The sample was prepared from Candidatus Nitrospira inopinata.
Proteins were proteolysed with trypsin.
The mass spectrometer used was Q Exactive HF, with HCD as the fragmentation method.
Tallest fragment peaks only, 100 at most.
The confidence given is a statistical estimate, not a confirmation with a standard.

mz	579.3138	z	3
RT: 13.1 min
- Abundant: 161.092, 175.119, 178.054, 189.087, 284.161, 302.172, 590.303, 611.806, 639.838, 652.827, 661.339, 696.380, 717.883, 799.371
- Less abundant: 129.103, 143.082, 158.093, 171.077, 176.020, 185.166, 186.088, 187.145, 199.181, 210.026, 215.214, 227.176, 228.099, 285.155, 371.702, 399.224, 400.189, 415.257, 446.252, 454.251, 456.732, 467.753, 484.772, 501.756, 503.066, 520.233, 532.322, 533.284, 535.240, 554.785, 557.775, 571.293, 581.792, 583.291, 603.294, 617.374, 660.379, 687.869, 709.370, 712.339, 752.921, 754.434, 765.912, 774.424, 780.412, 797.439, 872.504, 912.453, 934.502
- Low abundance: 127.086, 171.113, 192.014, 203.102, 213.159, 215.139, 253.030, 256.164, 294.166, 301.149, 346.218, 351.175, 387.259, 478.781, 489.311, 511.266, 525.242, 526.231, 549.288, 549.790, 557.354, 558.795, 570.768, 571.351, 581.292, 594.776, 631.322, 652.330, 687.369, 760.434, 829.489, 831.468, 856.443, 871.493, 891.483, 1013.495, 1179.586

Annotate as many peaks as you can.
y1 +R (175.119) | y2 +K[Carbamyl] (346.218) | y4 +SV (532.322) | y5 +Q (660.379) | y6 +H (797.439) | y6^2 (399.224) | y7 +H (934.502) | y7^2 (467.753) | y8^2 +S (511.266) | y9^2 +S (554.785) | y10^2 +N (611.806) | y11^2 +V (661.339) | y12^2 +L (717.883) | y13^2 +L (774.424) | b2 +ST (189.087) | b3 +L (302.172) | b4 +L (415.257) | y1-NH3 (158.093) | y6-NH3 (780.412) | y10-NH3^2 (603.294) | y11-H2O^2 (652.330) | y11-NH3^2 (652.827) | y12-NH3^2 (709.370) | y13-NH3^2 (765.912) | b2-H2O (171.077) | b3-H2O (284.161) | a2 (161.092) | a4 (387.259) | internal LV-CO (185.166) | internal TL-CO (187.145) | internal LL-CO (199.181) | internal LV (213.159) | internal TL (215.139) | internal LL (227.176) | internal VNS (301.149)

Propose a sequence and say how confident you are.
STLLVNSSHHQSVK[Carbamyl]R - probable, 90%

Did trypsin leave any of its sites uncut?
Missed cleavages: none.

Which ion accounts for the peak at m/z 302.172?
It is b3 at m/z 302.172: the first 3 residues (STL), charge 1+.